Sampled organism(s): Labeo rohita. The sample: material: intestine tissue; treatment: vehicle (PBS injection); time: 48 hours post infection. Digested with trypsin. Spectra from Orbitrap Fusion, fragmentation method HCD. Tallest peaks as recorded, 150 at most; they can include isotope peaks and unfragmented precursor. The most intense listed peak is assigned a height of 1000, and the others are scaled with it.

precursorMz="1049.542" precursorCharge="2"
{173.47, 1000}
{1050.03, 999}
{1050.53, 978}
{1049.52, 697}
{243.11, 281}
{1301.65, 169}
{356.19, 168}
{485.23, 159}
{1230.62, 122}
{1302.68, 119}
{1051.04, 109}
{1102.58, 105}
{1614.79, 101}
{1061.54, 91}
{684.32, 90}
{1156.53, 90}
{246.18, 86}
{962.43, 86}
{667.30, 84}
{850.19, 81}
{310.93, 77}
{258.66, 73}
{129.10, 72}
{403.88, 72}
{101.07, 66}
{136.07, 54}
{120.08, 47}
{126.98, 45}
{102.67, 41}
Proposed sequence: [Carbamidomethyl]-ANLEAQIAEAEERGELAVK
Estimated confidence: 0.40
Not ruled out: none in contention
Neutral mass: 2097.069 Da
Annotated peaks: {"243.11": "b2", "1301.65": "y12", "356.19": "b3", "485.23": "b4", "1230.62": "y11", "684.32": "b6", "246.18": "y2", "667.30": "b6-NH3", "129.10": "y1-H2O", "101.07": "a1"}